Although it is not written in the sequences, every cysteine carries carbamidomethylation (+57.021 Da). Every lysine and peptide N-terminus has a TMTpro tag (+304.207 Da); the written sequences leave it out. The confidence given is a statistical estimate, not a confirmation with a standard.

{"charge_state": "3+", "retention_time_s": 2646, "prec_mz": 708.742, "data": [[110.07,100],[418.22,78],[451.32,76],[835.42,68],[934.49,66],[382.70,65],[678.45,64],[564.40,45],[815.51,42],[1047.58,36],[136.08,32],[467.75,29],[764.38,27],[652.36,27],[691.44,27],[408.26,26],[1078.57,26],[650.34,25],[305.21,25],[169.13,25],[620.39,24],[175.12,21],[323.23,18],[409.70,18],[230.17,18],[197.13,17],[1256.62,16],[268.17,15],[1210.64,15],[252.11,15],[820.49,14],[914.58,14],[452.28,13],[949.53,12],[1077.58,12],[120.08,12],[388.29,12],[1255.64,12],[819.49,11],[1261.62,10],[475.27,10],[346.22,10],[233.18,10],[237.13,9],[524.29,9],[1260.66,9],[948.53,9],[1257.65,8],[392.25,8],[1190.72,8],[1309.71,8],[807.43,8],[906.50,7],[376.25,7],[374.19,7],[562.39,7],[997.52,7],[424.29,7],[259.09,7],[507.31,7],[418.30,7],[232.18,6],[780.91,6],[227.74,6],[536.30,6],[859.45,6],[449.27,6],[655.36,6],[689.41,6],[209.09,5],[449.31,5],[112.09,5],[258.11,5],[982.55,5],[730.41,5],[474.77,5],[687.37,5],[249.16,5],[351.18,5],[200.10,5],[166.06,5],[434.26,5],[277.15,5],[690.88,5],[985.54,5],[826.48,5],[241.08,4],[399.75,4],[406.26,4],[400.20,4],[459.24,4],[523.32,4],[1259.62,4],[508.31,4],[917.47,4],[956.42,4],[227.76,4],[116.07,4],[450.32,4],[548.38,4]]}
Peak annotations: 110.07 (imm(H)), 136.08 (imm(Y)), 237.13 (VH internal), 249.16 (IY-CO internal), 252.11 (HN internal), 277.15 (IY internal), 305.21 (whole tag), 351.18 (VHN internal), 392.25 (b1), 399.75 (y4-NH3^2), 400.20 (YVH internal), 408.26 (y4^2), 449.27 (b2), 451.32 (y1), 508.31 (a3), 536.30 (b3), 564.40 (y2), 650.34 (b4), 678.45 (y3), 764.38 (b5), 780.91 (b12^2), 807.43 (a6), 815.51 (y4), 835.42 (b6), 906.50 (a7), 914.58 (y5), 917.47 (b7-NH3), 934.49 (b7), 1047.58 (b8), 1190.72 (y7), 1210.64 (b9), 1309.71 (b10)
Peptide candidates:
1. SGSNNAVIYVHNLK [99%]
Modified residues: only the fixed ones
Calculated mass: 2123.1984 Da
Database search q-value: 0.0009
Protein's organism: Homo sapiens
Precursor neutral mass: 2123.204 Da
Cleavage: one end was not made by the enzyme
Stretches of unproven order: none

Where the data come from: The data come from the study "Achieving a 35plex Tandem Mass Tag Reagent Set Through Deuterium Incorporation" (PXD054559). The origin of the sample is Homo sapiens. Recorded for this sample: material: cells. Digestion enzyme: trypsin. For these spectra the fragmentation method was HCD.